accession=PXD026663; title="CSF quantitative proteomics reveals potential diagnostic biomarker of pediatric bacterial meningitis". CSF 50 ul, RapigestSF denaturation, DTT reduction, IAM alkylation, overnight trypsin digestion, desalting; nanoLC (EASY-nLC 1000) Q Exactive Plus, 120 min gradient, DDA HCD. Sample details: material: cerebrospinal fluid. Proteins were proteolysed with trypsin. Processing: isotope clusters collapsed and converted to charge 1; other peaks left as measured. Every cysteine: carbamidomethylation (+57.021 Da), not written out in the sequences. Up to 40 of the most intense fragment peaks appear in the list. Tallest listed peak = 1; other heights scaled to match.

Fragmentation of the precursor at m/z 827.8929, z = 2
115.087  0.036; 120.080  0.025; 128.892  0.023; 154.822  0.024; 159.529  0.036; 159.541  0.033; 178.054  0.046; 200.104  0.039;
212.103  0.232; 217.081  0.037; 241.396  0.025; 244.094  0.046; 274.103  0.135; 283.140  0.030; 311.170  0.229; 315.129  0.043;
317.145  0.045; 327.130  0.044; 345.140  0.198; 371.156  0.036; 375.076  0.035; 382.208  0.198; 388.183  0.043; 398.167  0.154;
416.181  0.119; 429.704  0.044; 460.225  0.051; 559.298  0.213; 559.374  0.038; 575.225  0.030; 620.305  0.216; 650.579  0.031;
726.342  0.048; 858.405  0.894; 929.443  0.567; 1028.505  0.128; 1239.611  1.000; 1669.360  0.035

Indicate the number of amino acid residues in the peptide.
Its length is 19 residues.

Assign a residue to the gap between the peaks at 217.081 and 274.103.
Delta = 57.022; match: glycine (G) (residue mass 57.021).

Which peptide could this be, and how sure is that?
TDGAAPNVAPSDVGGGGGR - 0.99

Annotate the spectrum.
460.225 -> y6, 559.298 -> y7, 858.405 -> y10, 429.704 -> y10^2+, 929.443 -> y11, 1028.505 -> y12, 1239.611 -> y14, 620.305 -> y14^2+, 217.081 -> b2, 274.103 -> b3, 345.140 -> b4, 416.181 -> b5, 726.342 -> b8, 327.130 -> b4-H2O, 398.167 -> b5-H2O, 317.145 -> a4, 388.183 -> a5, 200.104 -> GAA internal, 212.103 -> PN internal, 244.094 -> DGA internal, 283.140 -> APN internal, 311.170 -> PNV internal, 315.129 -> DGAA internal, 371.156 -> APSD internal, 382.208 -> APNV internal